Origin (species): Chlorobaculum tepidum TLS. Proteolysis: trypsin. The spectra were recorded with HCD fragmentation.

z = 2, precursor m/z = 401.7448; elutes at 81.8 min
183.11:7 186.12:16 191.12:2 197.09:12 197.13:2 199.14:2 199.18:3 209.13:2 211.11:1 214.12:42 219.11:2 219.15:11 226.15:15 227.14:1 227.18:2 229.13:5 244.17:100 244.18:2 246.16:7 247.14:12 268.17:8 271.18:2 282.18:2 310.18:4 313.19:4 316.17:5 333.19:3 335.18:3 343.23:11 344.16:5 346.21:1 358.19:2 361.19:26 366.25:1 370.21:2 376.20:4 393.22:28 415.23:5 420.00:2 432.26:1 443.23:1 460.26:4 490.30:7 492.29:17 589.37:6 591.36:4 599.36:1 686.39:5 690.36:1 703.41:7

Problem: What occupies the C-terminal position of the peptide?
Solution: Lysine (K)

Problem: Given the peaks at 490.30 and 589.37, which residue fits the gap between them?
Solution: The spacing comes out at 99.07. That corresponds to valine (V), residue mass 99.07.

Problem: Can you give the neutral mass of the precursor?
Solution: A neutral mass of 801.475 Da follows from (m/z − 1.00728) × 2.

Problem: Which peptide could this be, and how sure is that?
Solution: VNVFVPK
Confidence: near certain

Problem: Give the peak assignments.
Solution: 186.12 is a2, 197.09 is b2-NH3, 197.13 is internal-VP, 214.12 is b2, 219.15 is internal-VF-CO, 226.15 is y2-H2O, 227.14 is y2-NH3, 244.17 is y2, 247.14 is internal-VF, 313.19 is b3, 343.23 is y3, 346.21 is internal-VFV, 361.19 is internal-NVF, 432.26 is a4, 443.23 is b4-NH3, 460.26 is b4, 490.30 is y4, 589.37 is y5, 686.39 is y6-NH3, 703.41 is y6

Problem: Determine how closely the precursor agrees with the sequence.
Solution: m/z (calc) = 401.7447; error = +0.2 ppm.

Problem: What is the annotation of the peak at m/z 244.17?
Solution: The peak at m/z 244.17 comes from y2, that is, the last 2 residues (PK), charge 1+.

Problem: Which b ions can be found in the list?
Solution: b2, b3 and b4.